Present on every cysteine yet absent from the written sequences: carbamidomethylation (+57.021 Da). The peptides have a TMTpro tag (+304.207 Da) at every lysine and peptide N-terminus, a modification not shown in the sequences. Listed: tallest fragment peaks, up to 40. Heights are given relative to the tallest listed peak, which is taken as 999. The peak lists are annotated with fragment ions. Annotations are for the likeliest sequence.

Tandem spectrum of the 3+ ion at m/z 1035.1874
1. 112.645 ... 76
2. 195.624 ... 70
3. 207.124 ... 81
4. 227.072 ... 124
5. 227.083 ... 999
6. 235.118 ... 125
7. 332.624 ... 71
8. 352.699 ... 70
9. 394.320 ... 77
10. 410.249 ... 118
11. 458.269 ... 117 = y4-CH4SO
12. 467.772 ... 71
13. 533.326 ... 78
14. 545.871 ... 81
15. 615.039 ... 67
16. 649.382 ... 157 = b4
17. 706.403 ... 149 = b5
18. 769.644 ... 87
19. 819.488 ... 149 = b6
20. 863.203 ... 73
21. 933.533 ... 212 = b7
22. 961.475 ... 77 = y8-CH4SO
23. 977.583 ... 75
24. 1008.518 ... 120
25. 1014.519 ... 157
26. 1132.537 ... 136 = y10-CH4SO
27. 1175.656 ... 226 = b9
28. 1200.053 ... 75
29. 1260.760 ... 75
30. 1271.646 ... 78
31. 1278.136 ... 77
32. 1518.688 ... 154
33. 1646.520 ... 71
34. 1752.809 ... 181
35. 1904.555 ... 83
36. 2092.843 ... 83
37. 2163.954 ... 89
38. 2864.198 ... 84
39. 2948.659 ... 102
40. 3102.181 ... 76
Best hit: SASVGLNIELPHEQQGNPYQDISM(+15.99)R
Estimated confidence: 60%
Neutral mass: 3102.540 Da

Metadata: The protease used was trypsin. Recorded on Orbitrap Exploris 480. Multiply charged fragments may be listed at their singly charged m/z, since the data were charge-deconvoluted.